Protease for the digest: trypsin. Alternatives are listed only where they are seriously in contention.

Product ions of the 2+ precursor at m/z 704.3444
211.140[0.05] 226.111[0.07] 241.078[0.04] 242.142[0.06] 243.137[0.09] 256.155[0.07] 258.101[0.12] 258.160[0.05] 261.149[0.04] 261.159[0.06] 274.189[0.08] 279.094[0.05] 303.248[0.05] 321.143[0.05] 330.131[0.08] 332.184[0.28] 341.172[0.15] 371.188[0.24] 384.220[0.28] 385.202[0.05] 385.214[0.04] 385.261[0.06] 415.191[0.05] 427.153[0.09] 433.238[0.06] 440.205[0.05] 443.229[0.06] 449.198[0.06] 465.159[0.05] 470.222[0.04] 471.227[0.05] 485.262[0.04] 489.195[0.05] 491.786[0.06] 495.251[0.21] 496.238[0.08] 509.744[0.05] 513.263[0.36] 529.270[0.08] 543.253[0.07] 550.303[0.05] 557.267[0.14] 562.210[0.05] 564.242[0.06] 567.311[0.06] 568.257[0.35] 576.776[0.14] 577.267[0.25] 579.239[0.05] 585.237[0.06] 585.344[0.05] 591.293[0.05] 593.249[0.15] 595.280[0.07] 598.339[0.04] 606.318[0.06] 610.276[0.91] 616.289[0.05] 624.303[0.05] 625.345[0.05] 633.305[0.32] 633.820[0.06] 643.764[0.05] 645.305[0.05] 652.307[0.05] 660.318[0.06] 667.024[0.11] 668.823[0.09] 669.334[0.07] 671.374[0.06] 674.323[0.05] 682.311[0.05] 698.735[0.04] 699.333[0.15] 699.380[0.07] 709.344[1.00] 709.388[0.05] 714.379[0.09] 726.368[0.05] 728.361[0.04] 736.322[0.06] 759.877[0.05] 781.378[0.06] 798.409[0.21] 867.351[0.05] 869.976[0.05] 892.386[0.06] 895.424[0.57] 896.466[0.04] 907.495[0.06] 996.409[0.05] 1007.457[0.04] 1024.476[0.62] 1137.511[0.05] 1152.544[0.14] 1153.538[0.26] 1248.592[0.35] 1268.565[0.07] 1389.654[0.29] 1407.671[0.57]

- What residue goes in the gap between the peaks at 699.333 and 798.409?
  Here the gap is 99.076, a match for valine (V) with its residue mass of 99.068.

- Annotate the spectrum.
  261.15 -> y2 +NK; 332.18 -> y3 +A; 495.25 -> y4 +Y; 610.28 -> y5 +D; 709.34 -> y6 +V; 895.42 -> y7 +W; 1024.48 -> y8 +E; 633.31 -> y10²⁺ +LQ; 668.82 -> y11²⁺ +A; 384.22 -> b4; 513.26 -> b5 +E; 699.33 -> b6 +W; 798.41 -> b7 +V; 593.25 -> y5-NH3; 568.26 -> y9-NH3²⁺; 1248.59 -> y10-NH3; 624.30 -> y10-H2O²⁺; 660.32 -> y11-NH3²⁺; 496.24 -> b5-NH3; 682.31 -> b6-NH3; 781.38 -> b7-NH3; 1407.67 -> parent; 279.09 -> internal-DY; 371.19 -> internal-LQE; 415.19 -> internal-EWV; 449.20 -> internal-VDYA; 543.25 -> internal-QEWV; 557.27 -> internal-LQEW; 564.24 -> internal-WVDY

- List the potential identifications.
  AALQEWVDYANK, probability 99%

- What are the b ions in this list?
  b4, b5, b6 and b7.

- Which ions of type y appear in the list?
  y2, y3, y4, y5, y6, y7, y8, y10 and y11.

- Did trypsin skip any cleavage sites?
  Zero.